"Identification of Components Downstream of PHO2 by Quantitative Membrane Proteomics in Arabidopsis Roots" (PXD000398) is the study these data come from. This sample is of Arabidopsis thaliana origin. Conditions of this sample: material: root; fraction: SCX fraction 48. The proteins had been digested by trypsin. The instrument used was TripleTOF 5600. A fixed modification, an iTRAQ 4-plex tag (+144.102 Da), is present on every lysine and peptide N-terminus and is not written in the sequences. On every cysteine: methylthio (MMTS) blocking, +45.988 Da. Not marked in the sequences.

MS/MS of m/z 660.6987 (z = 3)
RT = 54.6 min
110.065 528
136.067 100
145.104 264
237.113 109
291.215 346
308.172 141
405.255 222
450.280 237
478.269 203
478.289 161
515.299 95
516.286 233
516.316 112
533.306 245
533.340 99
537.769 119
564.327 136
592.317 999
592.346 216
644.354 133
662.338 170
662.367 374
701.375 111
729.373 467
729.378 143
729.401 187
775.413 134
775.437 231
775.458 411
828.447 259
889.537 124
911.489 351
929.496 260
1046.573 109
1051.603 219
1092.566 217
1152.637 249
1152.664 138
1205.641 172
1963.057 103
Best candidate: YGLNHVTYLIEQNK (secure, 99%)
Elemental formula: C85[13C]6H142N22[15N]2O25
Theoretical neutral mass: 1979.0720 Da
Order taken from the database: G2-L3
Fragment matches:
mz,ion
291.22,y1
405.26,y2
533.31,y3
662.37,y4
775.44,y5
1051.60,y7
1152.64,y8
308.17,b1
478.27,b3
592.32,b4
729.38,b5
828.45,b6
929.50,b7
1092.57,b8
1205.64,b9
516.29,y3-NH3
644.35,y4-H2O
911.49,b7-H2O
537.77,b8-H2O²⁺
450.28,a3
564.33,a4